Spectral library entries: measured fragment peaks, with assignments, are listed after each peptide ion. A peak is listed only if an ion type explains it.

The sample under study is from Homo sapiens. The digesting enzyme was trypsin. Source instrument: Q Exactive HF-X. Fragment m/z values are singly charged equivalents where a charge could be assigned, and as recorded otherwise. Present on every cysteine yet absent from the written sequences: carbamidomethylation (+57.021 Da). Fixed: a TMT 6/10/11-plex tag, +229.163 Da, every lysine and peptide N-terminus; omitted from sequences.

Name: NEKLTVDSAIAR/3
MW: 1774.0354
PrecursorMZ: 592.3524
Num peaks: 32
102.055 6 imm. E
112.087 10 imm. R-NH3
157.109 5 y1-H2O
158.093 18 y1-NH3
175.119 85 y1
229.130 15 y2-NH3
230.171 100 whole tag
246.157 6 y2
272.161 3 int. SAI
316.218 5 a1
342.215 3 y3-NH3
344.214 14 b1
430.279 4 y4
445.261 7 a2
473.257 13 b2
517.311 87 y5
632.338 13 y6
731.406 11 y7
802.521 10 a3
830.516 23 b3
832.455 6 y8
915.605 16 a4
943.599 16 b4
945.538 4 y9
1016.652 9 a5
1026.637 9 b5-H2O
1044.647 25 b5
1115.723 4 a6
1143.717 13 b6
1317.780 8 a8
1345.777 65 b8
1416.814 44 b9
Match confidence: 99%

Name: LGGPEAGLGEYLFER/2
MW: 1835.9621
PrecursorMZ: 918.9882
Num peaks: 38
102.055 3 imm. E
112.087 4 imm. R-NH3
120.081 13 imm. F
136.076 21 imm. Y
158.093 5 y1-NH3
175.119 40 y1
212.103 2 int. GGP
228.135 1 int. GLG
230.171 100 whole tag
287.136 5 y2-NH3
298.141 3 int. PEA
304.162 4 y2
315.260 28 a1
343.255 25 b1
350.136 4 int. GEY
355.162 1 int. GPEA
372.282 2 a2
400.277 17 b2
429.303 5 a3
434.204 6 y3-NH3
451.231 4 y3
457.299 13 b3
463.220 1 int. LGEY
547.290 1 y4-NH3
564.315 3 y4
655.400 6 a5
683.394 14 b5
726.437 2 a6
727.380 13 y5
754.432 11 b6
811.453 19 b7
896.542 3 a8
913.445 2 y7
924.538 7 b8
981.558 2 b9
1082.606 2 a10
1110.603 16 b10
1386.748 3 b12
Match confidence: 99%

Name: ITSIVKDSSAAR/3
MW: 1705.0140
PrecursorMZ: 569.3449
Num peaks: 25
112.087 7 imm. R-NH3
157.109 2 y1-H2O
158.093 15 y1-NH3
175.119 55 y1
229.130 6 y2-NH3
230.171 100 whole tag
246.109 2 int. SSA
246.157 3 y2
284.161 2 int. TSI-H2O
300.165 3 y3-NH3
302.172 2 int. TSI
315.260 19 a1
343.255 18 b1
404.226 3 y4
444.303 8 b2
491.258 50 y5
513.323 3 b3-H2O
531.335 18 b3
572.362 3 int. VKD
606.285 6 y6
616.423 3 a4
626.408 3 b4-H2O
644.420 12 b4
743.489 7 b5
1062.613 3 y8
Match confidence: 99%